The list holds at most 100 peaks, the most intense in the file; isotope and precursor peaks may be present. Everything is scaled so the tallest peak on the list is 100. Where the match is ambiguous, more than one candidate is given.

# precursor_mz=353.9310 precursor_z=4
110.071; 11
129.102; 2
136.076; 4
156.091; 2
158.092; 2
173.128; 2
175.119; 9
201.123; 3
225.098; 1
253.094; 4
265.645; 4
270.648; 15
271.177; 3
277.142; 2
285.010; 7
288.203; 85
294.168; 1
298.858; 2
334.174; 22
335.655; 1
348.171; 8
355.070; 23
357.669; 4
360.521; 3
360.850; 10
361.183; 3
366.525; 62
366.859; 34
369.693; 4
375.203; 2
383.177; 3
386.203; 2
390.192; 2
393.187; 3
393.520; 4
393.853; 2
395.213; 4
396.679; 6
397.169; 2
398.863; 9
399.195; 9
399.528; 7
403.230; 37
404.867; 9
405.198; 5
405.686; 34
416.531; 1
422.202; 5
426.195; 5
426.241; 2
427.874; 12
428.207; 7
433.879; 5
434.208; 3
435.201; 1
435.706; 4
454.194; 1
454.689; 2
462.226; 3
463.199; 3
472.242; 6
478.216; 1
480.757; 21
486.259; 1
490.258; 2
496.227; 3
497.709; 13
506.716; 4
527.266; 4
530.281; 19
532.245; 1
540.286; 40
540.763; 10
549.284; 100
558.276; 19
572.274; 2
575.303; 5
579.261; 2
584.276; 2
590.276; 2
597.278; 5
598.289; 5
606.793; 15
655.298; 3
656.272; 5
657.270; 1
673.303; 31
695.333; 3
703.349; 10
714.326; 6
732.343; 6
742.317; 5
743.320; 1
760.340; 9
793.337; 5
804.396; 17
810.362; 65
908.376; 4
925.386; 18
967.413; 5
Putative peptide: LSDHRTYHDLR
How sure: 99%
PTMs: none | Calculated mass: 1411.6957 Da | Precursor error: -0.5 ppm | Cleavages seen: 10 of 10 | Measured neutral mass: 1411.695 Da | Peptide ends: one end was not made by the enzyme
Explained peaks: 549.284 y8²⁺, 288.203 y2, 366.525 y8³⁺, 540.286 y4, 403.230 y3, 366.859 y8³⁺ 13C, 480.757 y7²⁺, 558.276 int. HRTY, 804.396 y6, 270.648 y4²⁺, 606.793 y9²⁺, 110.071 H immonium, 703.349 y5, 175.119 y1, 404.867 y9³⁺, 472.242 y7-NH3²⁺, 598.289 y9-NH3²⁺, 433.879 y10³⁺, 405.198 y9³⁺ 13C, 253.094 int. DH, 395.213 int. HRT, 136.076 Y immonium, 496.227 int. SDHR, 271.177 y2-NH3, 201.123 b2, 386.203 y3-NH3, 158.092 y1-NH3, 173.128 a2, 435.201 b4-H2O, 225.098 int. DH-CO, 294.168 int. HR

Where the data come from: In terms of species, the sample is from Mus musculus. This study follows the proteome of the mouse mandible (dentary) through post-mortem time to see which cellular pathways persist or change after death. Dentaries from adult male mice kept at 21 °C after death were collected at 1, 3, 6, 24, 96, 168 and 720 h post-mortem, with three or four dentaries per time point, and compared by label-free spectral counting. The proteins were cleaved with trypsin. Acquired on Q Exactive.